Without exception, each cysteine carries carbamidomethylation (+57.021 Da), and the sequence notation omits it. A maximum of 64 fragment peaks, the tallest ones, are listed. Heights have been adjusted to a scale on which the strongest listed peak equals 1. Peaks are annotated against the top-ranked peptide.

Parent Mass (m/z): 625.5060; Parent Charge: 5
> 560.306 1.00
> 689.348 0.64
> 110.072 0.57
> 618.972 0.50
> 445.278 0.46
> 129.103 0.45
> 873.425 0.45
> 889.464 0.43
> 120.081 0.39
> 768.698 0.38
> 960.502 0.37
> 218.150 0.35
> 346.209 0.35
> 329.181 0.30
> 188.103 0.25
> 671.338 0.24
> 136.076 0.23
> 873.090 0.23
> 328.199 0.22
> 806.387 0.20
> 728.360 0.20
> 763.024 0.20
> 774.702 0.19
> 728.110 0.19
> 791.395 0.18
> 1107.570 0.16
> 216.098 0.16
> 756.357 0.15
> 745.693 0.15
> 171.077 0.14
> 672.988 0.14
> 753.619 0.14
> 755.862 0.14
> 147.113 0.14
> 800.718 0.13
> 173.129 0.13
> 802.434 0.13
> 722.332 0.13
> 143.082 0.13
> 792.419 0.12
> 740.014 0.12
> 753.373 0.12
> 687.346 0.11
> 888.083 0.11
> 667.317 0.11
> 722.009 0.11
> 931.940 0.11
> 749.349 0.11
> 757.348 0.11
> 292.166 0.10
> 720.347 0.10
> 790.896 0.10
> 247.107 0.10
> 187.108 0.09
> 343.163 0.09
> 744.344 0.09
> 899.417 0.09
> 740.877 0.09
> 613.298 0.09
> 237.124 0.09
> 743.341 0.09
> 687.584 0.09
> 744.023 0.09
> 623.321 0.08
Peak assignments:
* 147.113 = y1 +K
* 218.150 = y2 +A
* 346.209 = y3 +Q
* 445.278 = y4 +V
* 560.306 = y5 +D
* 689.348 = y6 +E
* 802.434 = y7 +L
* 889.464 = y8 +S
* 960.502 = y9 +A
* 1107.570 = y10 +F
* 806.387 = y20^3+
* 873.090 = y22^3+ +SI
* 216.098 = b2 +NT
* 672.988 = b16^3+
* 722.009 = b17^3+ +F
* 745.693 = b18^3+ +A
* 774.702 = b19^3+ +S
* 129.103 = y1-H2O
* 328.199 = y3-H2O
* 329.181 = y3-NH3
* 671.338 = y6-H2O
* 687.346 = y12-H2O^2+
* 931.940 = b15-NH3^2+
* 188.103 = a2
* 292.166 = YK internal
* 343.163 = DVQ internal
* 110.072 = imm(H)
* 120.081 = imm(F)
* 136.076 = imm(Y)
* 873.425 = y22^3+ M+1
Peptide candidates:
#1 NTYKSIQMMRQYTSFHFASLEDVQAK, confident, 99%
Modified residues: none; Molecular formula: C138H211N37O42S2; Calculated mass: 3122.4954 Da; Precursor error: -0.6 ppm; Intensity explained: 65%; Cleavages seen: 13 of 25; Organism: Homo sapiens; Order not fixed by the main ion series: N1-T2, Y3-K4, S5-I6, Q7-H16

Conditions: The biological material was derived from Homo sapiens. Protein digestion was performed with trypsin. The fragments were produced by HCD.